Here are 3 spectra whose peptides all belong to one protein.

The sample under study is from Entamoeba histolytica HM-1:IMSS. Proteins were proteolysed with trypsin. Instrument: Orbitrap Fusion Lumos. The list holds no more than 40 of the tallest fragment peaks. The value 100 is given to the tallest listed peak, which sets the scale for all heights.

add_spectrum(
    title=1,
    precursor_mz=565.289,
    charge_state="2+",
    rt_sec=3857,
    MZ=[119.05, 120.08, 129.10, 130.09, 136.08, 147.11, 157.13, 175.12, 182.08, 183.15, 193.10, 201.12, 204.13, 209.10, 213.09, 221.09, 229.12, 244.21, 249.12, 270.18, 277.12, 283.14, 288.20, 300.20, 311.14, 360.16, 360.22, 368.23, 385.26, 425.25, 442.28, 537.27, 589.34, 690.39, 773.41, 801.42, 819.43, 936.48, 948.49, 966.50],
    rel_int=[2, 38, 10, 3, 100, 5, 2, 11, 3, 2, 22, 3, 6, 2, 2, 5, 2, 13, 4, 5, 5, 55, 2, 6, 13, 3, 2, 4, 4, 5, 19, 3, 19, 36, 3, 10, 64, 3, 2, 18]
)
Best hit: YFETFGPIR (very strong)
Fragment assignments: 120.08 is immonium F; 136.08 is immonium Y; 175.12 is y1; 249.12 is int. TF; 277.12 is int. FE; 283.14 is a2; 288.20 is y2; 311.14 is b2; 368.23 is y3-NH3; 385.26 is y3; 425.25 is y4-NH3; 442.28 is y4; 589.34 is y5; 690.39 is y6; 801.42 is y7-H2O; 819.43 is y7; 948.49 is y8-H2O; 966.50 is y8

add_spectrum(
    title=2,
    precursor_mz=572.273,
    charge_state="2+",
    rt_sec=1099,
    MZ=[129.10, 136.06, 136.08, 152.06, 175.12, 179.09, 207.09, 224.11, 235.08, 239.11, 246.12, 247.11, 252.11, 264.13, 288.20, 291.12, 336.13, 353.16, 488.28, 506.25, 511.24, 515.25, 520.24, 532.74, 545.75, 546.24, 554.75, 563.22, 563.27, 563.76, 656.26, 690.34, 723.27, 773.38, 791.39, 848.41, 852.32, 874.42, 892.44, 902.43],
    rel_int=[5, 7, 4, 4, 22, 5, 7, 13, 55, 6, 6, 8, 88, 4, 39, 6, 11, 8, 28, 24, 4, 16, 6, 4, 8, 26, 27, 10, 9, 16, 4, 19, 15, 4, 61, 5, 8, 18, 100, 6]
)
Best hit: NHTTSDAEIR (very strong)
Fragment assignments: 175.12 is y1; 224.11 is a2; 235.08 is b2-NH3; 239.11 is int. HT; 252.11 is b2; 288.20 is y2; 336.13 is b3-NH3; 353.16 is b3; 488.28 is y4; 506.25 is y9-H2O 2+; 515.25 is y9 2+; 563.27 is precursor-H2O 2+; 563.76 is precursor-NH3 2+; 656.26 is b6; 690.34 is y6; 773.38 is y7-H2O; 791.39 is y7; 874.42 is y8-H2O; 892.44 is y8

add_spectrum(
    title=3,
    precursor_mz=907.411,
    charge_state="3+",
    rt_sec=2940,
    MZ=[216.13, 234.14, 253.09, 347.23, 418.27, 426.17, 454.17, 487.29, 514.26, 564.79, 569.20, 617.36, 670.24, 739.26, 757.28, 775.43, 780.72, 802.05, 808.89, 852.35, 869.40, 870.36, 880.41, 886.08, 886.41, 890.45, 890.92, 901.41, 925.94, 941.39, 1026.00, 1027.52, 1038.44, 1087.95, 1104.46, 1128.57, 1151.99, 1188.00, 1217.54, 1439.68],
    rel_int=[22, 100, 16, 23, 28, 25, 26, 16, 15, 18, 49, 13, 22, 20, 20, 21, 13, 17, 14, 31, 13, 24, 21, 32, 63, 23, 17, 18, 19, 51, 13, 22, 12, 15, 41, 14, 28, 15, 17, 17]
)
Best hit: DNSHDTSIAYINM[Oxidation]NTHDSAAQAISK (very strong)
Fragment assignments: 216.13 is y2-H2O; 234.14 is y2; 253.09 is int. HD; 347.23 is y3; 418.27 is y4; 426.17 is a4; 454.17 is b4; 514.26 is y10 2+; 564.79 is y11 2+; 569.20 is b5; 617.36 is y6; 670.24 is b6; 739.26 is b7-H2O; 757.28 is b7; 775.43 is y8; 802.05 is y22 3+; 808.89 is y15 2+; 852.35 is b8-H2O; 870.36 is b8; 886.08 is precursor-CH4SO 3+; 886.41 is precursor-CH4SO 3+ M+1; 890.45 is y9; 901.41 is precursor-H2O 3+; 925.94 is y17 2+; 941.39 is b9; 1026.00 is y19 2+; 1027.52 is y10; 1087.95 is b20 2+; 1104.46 is b10; 1128.57 is y11; 1151.99 is b21 2+; 1217.54 is b11; 1439.68 is y14-CH4SO

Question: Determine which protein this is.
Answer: Polyadenylate-binding protein, putative (EHI_033250, C4M6Y2).

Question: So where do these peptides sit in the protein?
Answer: DNSHDTSIAYINMNTHDSAAQAISK (51-75), YFETFGPIR (208-216), NHTTSDAEIR (307-316).

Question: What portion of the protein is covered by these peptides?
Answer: Out of 514 residues, 44; that is 9%.